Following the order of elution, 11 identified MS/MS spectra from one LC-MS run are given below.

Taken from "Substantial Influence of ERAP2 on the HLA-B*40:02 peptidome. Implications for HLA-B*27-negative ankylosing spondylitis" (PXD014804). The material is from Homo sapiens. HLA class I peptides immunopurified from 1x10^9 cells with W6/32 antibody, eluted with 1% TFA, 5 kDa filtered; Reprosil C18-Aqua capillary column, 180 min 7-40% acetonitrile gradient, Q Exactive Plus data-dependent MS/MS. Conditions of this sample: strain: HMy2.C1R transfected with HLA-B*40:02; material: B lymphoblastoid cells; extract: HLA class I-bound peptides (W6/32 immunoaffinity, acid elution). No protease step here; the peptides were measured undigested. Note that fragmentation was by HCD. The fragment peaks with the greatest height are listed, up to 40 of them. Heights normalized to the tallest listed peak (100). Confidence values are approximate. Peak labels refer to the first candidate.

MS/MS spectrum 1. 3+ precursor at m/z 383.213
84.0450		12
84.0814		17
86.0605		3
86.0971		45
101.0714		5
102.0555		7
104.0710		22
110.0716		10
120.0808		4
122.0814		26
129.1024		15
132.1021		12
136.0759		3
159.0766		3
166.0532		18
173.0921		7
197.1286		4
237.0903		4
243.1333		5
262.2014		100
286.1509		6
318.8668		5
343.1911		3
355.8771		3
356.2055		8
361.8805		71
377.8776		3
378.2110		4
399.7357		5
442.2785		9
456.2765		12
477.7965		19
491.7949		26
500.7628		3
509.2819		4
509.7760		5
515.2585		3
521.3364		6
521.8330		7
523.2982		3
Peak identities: 166.0532 = y1, 237.0903 = y2, 286.1509 = b2, 343.1911 = b5^2, 399.7357 = b6^2, 456.2765 = b7^2, 491.7949 = b8^2, 173.0921 = y2-CH4SO, 361.8805 = prec-CH4SO^3, 84.0450 = immonium E-H2O, 84.0814 = immonium K-NH3, 86.0971 = immonium L/I, 102.0555 = immonium E
Match: REKDRLLAM[+15.9949]
Certainty: 0.99

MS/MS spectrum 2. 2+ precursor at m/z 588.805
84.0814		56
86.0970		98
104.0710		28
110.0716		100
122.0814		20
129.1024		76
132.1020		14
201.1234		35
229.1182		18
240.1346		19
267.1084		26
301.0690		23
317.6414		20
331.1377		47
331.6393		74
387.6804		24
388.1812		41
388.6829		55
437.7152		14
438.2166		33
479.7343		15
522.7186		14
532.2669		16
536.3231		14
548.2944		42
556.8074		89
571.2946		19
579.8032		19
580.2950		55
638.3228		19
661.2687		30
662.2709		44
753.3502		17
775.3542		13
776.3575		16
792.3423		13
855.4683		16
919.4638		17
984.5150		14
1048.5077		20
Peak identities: 132.1020 = y1, 919.4638 = y7, 1048.5077 = y8, 855.4683 = y7-CH4SO, 984.5150 = y8-CH4SO, 240.1346 = b2-H2O, 556.8074 = prec-CH4SO^2, 579.8032 = prec-H2O^2, 580.2950 = prec-NH3^2, 84.0814 = immonium K-NH3, 86.0970 = immonium L/I
Match: KEDM[+15.9949]LQRQL
Certainty: 0.90

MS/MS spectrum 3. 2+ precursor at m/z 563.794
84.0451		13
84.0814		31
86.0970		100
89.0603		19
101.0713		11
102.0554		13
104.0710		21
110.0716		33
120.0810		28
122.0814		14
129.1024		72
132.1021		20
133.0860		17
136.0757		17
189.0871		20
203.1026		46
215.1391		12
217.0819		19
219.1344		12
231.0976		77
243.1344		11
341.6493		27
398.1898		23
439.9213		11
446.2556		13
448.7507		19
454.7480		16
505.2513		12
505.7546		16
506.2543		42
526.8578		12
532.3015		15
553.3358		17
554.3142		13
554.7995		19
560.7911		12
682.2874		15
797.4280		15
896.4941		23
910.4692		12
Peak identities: 797.4280 = y6, 896.4941 = y7, 448.7507 = y7^2, 231.0976 = b2, 203.1026 = a2, 554.7995 = prec-H2O^2, 84.0451 = immonium E-H2O, 84.0814 = immonium K-NH3, 86.0970 = immonium L/I, 102.0554 = immonium E, 120.0810 = immonium F
Match: TEVDIKM[+15.9949]KF
Certainty: 0.90

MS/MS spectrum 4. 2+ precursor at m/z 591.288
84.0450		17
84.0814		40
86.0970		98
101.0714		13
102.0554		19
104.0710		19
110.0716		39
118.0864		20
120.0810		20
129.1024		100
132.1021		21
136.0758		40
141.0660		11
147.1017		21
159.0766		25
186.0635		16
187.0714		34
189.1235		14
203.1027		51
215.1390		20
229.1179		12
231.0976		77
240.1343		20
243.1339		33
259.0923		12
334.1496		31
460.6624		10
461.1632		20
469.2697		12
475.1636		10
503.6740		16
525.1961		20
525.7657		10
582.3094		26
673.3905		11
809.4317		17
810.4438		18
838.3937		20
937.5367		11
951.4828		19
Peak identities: 118.0864 = y1, 189.1235 = y2, 838.3937 = y7, 951.4828 = y8, 231.0976 = b2, 203.1027 = a2, 84.0450 = immonium E-H2O, 84.0814 = immonium K-NH3, 86.0970 = immonium L/I, 101.0714 = immonium Q, 102.0554 = immonium E, 136.0758 = immonium Y
Match: TEIDQDKYAV
Certainty: 0.90

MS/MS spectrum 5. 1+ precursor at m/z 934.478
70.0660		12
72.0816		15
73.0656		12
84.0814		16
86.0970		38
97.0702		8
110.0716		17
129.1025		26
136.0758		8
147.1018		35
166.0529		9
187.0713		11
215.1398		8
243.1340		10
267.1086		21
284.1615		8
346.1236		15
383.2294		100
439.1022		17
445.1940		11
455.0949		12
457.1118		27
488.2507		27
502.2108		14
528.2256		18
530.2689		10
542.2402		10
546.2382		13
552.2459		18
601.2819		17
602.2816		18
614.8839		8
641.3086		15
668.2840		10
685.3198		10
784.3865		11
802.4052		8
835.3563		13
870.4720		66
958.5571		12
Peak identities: 346.1236 = b3, 445.1940 = b4, 546.2382 = b5, 528.2256 = b5-H2O, 641.3086 = b6-H2O, 72.0816 = immonium V, 86.0970 = immonium L/I
Match: TEDVTISAV
Certainty: 0.85

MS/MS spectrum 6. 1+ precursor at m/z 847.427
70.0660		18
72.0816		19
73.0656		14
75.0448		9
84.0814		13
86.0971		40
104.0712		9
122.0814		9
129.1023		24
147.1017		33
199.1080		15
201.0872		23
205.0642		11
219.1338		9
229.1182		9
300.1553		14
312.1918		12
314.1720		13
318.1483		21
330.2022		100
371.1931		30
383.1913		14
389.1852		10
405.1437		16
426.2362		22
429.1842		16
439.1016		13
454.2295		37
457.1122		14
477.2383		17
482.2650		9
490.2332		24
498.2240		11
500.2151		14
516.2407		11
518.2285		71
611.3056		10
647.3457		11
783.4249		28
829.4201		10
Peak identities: 330.2022 = y3, 477.2383 = y4, 647.3457 = y6, 201.0872 = b2, 314.1720 = b3, 371.1931 = b4, 518.2285 = b5, 312.1918 = y3-H2O, 454.2295 = b5-CH4SO, 500.2151 = b5-H2O, 490.2332 = a5, 783.4249 = prec-CH4SO, 829.4201 = prec-H2O, 199.1080 = internal PT, 205.0642 = internal GM[+15.9949], 300.1553 = internal ELG, 318.1483 = internal LGM[+15.9949], 70.0660 = immonium P, 86.0971 = immonium L/I
Match: AELGM[+15.9949]PTL
Certainty: 0.99

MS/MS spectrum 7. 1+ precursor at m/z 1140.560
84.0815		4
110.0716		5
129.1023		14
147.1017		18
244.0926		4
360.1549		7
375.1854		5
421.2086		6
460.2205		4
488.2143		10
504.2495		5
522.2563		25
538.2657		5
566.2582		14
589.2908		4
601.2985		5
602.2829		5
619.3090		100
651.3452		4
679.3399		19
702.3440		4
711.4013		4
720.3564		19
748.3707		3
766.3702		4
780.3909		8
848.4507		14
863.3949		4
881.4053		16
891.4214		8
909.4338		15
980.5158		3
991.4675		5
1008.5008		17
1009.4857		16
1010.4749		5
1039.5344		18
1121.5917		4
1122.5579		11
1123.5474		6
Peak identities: 375.1854 = y3, 720.3564 = y6, 848.4507 = y7, 421.2086 = b3, 522.2563 = b4, 619.3090 = b5, 766.3702 = b6, 881.4053 = b7, 702.3440 = y6-H2O, 504.2495 = b4-H2O, 601.2985 = b5-H2O, 602.2829 = b5-NH3, 748.3707 = b6-H2O, 863.3949 = b7-H2O, 244.0926 = internal DQ, 360.1549 = internal PFD, 488.2143 = internal PFDQ, 84.0815 = immonium K-NH3
Match: YEKTPFDQL
Certainty: 0.99

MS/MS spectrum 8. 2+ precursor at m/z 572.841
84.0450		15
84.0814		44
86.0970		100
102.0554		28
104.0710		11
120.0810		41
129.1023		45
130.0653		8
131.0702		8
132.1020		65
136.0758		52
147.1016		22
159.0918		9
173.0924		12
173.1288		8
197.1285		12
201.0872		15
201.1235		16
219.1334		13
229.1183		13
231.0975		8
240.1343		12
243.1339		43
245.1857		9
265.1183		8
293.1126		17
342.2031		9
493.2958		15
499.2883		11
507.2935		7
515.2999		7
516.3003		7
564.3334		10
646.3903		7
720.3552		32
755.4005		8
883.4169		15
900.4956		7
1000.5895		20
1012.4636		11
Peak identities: 132.1020 = y1, 245.1857 = y2, 646.3903 = y5, 499.2883 = b4, 900.4956 = b7, 507.2935 = b8^2, 240.1343 = b2-H2O, 515.2999 = internal IKWS, 84.0450 = immonium E-H2O, 84.0814 = immonium K-NH3, 86.0970 = immonium L/I, 102.0554 = immonium E, 159.0918 = immonium W
Match: KEQIKWSLL
Certainty: 0.90

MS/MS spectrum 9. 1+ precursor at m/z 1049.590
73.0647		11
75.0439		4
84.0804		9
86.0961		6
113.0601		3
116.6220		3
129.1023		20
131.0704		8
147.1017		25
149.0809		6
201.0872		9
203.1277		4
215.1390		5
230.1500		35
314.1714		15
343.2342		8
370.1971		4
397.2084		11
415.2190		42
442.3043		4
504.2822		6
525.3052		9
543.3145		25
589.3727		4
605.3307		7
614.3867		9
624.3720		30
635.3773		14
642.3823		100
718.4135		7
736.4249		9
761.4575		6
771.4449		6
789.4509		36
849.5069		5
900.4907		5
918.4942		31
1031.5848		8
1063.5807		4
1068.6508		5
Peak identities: 635.3773 = y5, 736.4249 = y6, 849.5069 = y7, 201.0872 = b2, 314.1714 = b3, 415.2190 = b4, 543.3145 = b5, 642.3823 = b6, 789.4509 = b7, 918.4942 = b8, 718.4135 = y6-H2O, 397.2084 = b4-H2O, 525.3052 = b5-H2O, 624.3720 = b6-H2O, 771.4449 = b7-H2O, 900.4907 = b8-H2O, 614.3867 = a6, 761.4575 = a7, 1031.5848 = prec-H2O, 215.1390 = internal LT, 230.1500 = internal TK, 343.2342 = internal LTK, 442.3043 = internal LTKV, 504.2822 = internal KVFE, 84.0804 = immonium K-NH3, 86.0961 = immonium L/I
Match: AELTKVFEI
Certainty: 0.99

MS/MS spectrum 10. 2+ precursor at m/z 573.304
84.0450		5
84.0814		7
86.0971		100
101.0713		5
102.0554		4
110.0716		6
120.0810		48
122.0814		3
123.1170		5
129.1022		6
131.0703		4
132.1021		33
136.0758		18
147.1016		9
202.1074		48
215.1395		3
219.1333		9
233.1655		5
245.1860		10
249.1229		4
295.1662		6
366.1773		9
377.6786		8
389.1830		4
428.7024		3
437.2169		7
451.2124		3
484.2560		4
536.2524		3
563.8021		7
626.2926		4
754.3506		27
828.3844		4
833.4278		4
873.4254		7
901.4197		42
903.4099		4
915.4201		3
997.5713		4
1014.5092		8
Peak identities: 132.1021 = y1, 245.1860 = y2, 366.1773 = b3, 626.2926 = b5, 754.3506 = b6, 377.6786 = b6^2, 901.4197 = b7, 451.2124 = b7^2, 1014.5092 = b8, 873.4254 = a7, 389.1830 = internal PYQ, 536.2524 = internal PYQF, 84.0450 = immonium E-H2O, 86.0971 = immonium L/I, 101.0713 = immonium Q, 102.0554 = immonium E, 110.0716 = immonium H, 120.0810 = immonium F, 136.0758 = immonium Y
Match: VEHPYQFLL
Certainty: 0.99

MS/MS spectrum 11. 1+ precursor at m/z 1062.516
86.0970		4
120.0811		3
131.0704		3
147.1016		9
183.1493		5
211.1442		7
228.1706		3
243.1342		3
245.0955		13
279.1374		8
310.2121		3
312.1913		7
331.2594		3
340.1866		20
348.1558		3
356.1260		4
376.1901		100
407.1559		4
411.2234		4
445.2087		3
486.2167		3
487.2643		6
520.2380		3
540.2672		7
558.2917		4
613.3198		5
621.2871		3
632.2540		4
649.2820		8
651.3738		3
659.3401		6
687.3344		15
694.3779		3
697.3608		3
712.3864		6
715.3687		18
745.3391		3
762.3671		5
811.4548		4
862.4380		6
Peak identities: 279.1374 = y2, 376.1901 = y3, 715.3687 = y6, 862.4380 = y7, 348.1558 = b3, 445.2087 = b4, 558.2917 = b5, 687.3344 = b6, 312.1913 = y3-CH4SO, 651.3738 = y6-CH4SO, 697.3608 = y6-H2O, 659.3401 = a6, 183.1493 = internal PL-CO, 211.1442 = internal PL, 243.1342 = internal LE, 245.0955 = internal PM[+15.9949], 340.1866 = internal PLE, 86.0970 = immonium L/I, 120.0811 = immonium F
Match: AEFPLEPM[+15.9949]L
Certainty: 0.99